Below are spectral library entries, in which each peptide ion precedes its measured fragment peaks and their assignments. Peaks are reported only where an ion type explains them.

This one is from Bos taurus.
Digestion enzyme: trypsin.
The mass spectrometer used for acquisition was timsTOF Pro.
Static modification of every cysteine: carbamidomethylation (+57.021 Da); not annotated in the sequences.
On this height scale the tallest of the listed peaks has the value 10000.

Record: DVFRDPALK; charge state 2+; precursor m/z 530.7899
1. 317.152  281 b5^2
2. 331.238  356 y3
3. 401.191  140 b7^2
4. 419.202  137 int. FRD
5. 423.744  217 y7^2
6. 428.285  3374 y4
7. 490.273  416 a4
8. 501.237  177 b4-NH3
9. 518.268  1938 b4
10. 521.787  173 parent-H2O^2
11. 543.319  228 y5
12. 633.296  10000 b5
13. 699.412  142 y6
14. 730.345  286 b6
15. 773.393  1688 a7
16. 784.355  171 b7-NH3
17. 801.386  5527 b7
18. 829.455  181 y7-NH3
19. 846.476  1027 y7
20. 886.472  2386 a8
21. 914.468  2874 b8
22. 945.550  715 y8
Posterior probability: 99%

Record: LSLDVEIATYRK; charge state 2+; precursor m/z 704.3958
1. 316.150  1714 int. SLD
2. 328.187  840 int. LDV
3. 401.239  352 a4
4. 415.217  506 int. SLDV
5. 429.231  2607 b4
6. 432.233  439 y7-NH3^2
7. 457.228  884 int. LDVE
8. 490.279  670 y8^2
9. 500.305  522 a5
10. 510.287  529 b5-H2O
11. 528.300  797 b5
12. 550.297  258 y4-NH3
13. 567.320  2273 y4
14. 621.334  311 y5-NH3
15. 638.359  5381 y5
16. 638.847  526 y11-H2O^2
17. 647.848  3047 y11^2
18. 657.339  1654 b6
19. 751.445  4912 y6
20. 841.456  278 b8
21. 880.482  9121 y7
22. 979.552  3813 y8
23. 1094.582  7085 y9
24. 1190.641  241 y10-NH3
25. 1207.663  3375 y10
26. 1277.656  224 y11-NH3
27. 1407.771  10000 parent
Posterior probability: 99%

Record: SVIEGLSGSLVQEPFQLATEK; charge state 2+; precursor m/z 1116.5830
1. 448.236  579 y4
2. 561.321  604 y5
3. 581.324  1526 b6-H2O
4. 599.334  2852 b6
5. 658.367  797 a7
6. 672.359  704 y6-NH3
7. 686.361  660 b7
8. 689.375  897 y6
9. 725.376  1077 b8-H2O
10. 743.393  916 b8
11. 830.423  511 b9
12. 925.493  1470 b10-H2O
13. 933.488  4844 y8
14. 1023.535  953 y19^2
15. 1190.593  1046 y10
16. 1191.600  1376 y10+i
17. 1289.645  940 y11
18. 1299.676  834 b13
19. 2232.157  10000 parent
Posterior probability: 99%

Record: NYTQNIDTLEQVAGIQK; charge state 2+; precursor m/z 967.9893
1. 250.115  933 a2
2. 258.143  916 y2-NH3
3. 275.169  1661 y2
4. 361.143  2397 b3-H2O
5. 379.155  1387 b3
6. 445.273  6251 y4
7. 489.204  1139 b4-H2O
8. 507.212  1122 b4
9. 516.313  3732 y5
10. 604.235  1361 b5-NH3
11. 621.259  1747 b5
12. 717.309  3980 b6-NH3
13. 734.339  10000 b6
14. 743.438  796 y7
15. 820.924  1464 y15-NH3^2
16. 829.436  4931 y15^2
17. 849.373  891 b7
18. 872.476  4314 y8
19. 958.981  6619 parent-H2O^2
20. 985.557  1096 y9
21. 1046.480  1122 b9-NH3
22. 1086.609  1678 y10
23. 1087.604  2243 y10+i
24. 1201.633  9882 y11
25. 1314.710  1549 y12
26. 1428.769  1840 y13
Posterior probability: 99%

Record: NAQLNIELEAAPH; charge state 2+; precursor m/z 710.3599
1. 253.125  2847 y2
2. 314.147  4934 b3
3. 324.165  1158 y3
4. 395.198  1895 y4
5. 497.250  2834 y9^2
6. 524.241  7329 y5
7. 654.356  1082 b6
8. 766.362  3333 y7
9. 879.454  5596 y8
10. 993.490  10000 y9
11. 1088.562  1050 y10-H2O
12. 1106.578  4902 y10
13. 1216.615  8042 y11-H2O
Posterior probability: 99%

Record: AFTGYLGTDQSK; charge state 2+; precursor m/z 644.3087
1. 221.090  146 int. GY
2. 249.121  279 int. FT
3. 334.172  258 int. GYL
4. 359.166  727 b4-H2O
5. 362.201  977 y3
6. 377.175  338 b4
7. 391.192  207 int. GYLG
8. 447.216  258 y8-H2O^2
9. 460.194  190 y4-NH3
10. 477.227  1117 y4
11. 512.245  867 a5
12. 522.229  1151 b5-H2O
13. 535.256  890 y10^2
14. 540.235  580 b5
15. 578.271  537 y5
16. 608.789  161 y11^2
17. 617.279  673 y6-H2O
18. 635.292  10000 y6
19. 730.367  443 y7-H2O
20. 748.375  6455 y7
21. 908.399  307 b9-H2O
22. 911.439  3250 y8
23. 968.459  3916 y9
24. 1051.490  1234 y10-H2O
25. 1069.509  4141 y10
Posterior probability: 99%